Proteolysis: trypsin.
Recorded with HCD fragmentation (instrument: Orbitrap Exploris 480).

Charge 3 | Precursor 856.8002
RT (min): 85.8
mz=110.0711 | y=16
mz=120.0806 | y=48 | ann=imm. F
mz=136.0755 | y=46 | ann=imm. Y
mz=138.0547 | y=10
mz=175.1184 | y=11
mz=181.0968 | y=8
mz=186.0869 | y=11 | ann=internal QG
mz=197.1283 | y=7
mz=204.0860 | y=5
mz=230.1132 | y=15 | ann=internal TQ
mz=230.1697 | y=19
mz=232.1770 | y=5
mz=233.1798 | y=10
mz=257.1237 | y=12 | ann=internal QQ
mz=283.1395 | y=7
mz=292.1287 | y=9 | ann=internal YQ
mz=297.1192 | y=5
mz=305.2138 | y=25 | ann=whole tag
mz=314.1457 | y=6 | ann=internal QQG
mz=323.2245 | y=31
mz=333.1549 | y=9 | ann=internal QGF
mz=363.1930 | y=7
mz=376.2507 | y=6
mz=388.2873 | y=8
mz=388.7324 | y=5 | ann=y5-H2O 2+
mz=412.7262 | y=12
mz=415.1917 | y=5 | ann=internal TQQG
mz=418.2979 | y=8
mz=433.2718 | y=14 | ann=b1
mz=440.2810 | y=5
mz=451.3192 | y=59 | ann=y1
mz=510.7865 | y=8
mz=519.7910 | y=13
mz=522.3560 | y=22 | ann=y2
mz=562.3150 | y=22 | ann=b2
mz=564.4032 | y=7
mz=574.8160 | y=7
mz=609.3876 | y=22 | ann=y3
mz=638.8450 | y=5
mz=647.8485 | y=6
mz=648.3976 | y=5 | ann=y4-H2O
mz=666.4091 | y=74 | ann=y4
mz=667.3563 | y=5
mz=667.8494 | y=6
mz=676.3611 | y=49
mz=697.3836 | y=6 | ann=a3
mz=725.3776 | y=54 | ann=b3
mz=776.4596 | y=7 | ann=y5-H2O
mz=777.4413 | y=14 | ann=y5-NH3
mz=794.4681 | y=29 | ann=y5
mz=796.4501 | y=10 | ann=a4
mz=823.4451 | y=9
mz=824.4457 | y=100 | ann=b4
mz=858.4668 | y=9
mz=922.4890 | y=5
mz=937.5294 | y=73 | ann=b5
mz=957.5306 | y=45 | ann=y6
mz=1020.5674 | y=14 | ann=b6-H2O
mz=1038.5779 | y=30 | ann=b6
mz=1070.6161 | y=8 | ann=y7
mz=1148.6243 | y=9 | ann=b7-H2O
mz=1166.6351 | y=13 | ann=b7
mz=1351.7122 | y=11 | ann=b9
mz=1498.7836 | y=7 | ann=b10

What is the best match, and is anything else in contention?
- [+304.2071]-QEYVLTQQGFIYQGSAK[+304.2071] (confidence 0.99)

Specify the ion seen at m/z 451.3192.
m/z 451.3192 is identified as y1, representing the last residue (K), charge 1+.